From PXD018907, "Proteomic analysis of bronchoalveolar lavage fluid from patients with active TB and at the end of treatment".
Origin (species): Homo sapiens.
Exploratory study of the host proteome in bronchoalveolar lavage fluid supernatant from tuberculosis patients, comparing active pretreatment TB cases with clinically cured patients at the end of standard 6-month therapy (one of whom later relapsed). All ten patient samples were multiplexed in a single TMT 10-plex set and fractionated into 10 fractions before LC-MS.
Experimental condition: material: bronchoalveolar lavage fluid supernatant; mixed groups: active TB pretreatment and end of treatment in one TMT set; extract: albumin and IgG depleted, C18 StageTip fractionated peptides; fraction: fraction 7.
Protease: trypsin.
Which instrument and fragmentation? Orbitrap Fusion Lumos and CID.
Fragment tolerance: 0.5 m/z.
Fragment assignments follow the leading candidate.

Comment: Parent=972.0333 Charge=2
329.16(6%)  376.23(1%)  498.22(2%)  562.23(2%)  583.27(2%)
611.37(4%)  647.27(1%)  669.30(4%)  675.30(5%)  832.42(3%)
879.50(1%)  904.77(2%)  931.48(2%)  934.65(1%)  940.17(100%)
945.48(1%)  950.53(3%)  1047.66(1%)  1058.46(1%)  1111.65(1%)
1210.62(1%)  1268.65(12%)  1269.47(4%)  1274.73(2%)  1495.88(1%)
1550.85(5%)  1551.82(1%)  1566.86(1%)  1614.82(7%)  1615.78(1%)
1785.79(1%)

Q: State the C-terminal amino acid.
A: It is arginine (R).

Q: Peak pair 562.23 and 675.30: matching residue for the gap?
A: The gap amounts to 113.07; the matching residue is leucine or isoleucine (L/I) at residue mass 113.08.

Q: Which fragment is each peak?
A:
mz,ion
329.16,y3 +GPR
669.30,y6 +PQD
832.42,y7 +Y
1268.65,y11
562.23,b3 +[TMT6plex]-M[Oxidation]AN
675.30,b4 +I
1111.65,b8
1274.73,b9 +Y
1614.82,b12 +PQD
1269.47,y11 isotope
1615.78,b12 isotope

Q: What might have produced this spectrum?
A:
1) [TMT6plex]-M[Oxidation]ANIPLLLYPQDGPR (99%)

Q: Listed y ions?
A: y3, y6, y7 and y11.